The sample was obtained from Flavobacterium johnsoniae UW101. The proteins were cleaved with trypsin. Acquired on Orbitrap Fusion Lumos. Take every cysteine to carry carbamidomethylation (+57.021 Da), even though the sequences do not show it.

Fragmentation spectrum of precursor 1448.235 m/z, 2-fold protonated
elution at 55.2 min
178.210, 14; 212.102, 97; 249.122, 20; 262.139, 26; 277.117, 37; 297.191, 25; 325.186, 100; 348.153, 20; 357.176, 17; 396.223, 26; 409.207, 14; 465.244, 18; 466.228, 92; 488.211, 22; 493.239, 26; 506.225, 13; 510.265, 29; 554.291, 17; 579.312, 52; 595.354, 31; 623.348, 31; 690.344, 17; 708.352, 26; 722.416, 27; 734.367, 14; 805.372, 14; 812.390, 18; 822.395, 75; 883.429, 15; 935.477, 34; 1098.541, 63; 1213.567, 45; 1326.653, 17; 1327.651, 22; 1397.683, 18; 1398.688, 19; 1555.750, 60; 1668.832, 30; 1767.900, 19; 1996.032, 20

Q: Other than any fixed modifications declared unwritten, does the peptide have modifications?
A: No.

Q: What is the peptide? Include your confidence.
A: FEAGTPNIAGGIVLGTAIDYLNEIGFDK (0.99)

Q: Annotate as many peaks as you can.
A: 212.102: int. PN | 249.122: a_2 | 262.139: y_2 | 277.117: b_2 | 325.186: int. PNI | 348.153: b_3 | 357.176: int. LNE | 396.223: int. PNIA | 409.207: y_3 | 466.228: y_4 | 488.211: b_5-H2O | 506.225: b_5 | 510.265: int. PNIAGG | 579.312: y_5 | 690.344: y_6-H2O | 708.352: y_6 | 805.372: y_7-NH3 | 812.390: b_8-H2O | 822.395: y_7 | 883.429: b_9-H2O | 935.477: y_8 | 1098.541: y_9 | 1213.567: y_10 | 1326.653: y_11 | 1327.651: y_11 isotope | 1397.683: y_12 | 1398.688: y_12 isotope | 1555.750: y_14 | 1668.832: y_15 | 1767.900: y_16

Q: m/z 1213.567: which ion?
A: The peak at m/z 1213.567 is y_10: the last 10 residues (DYLNEIGFDK), charge 1+.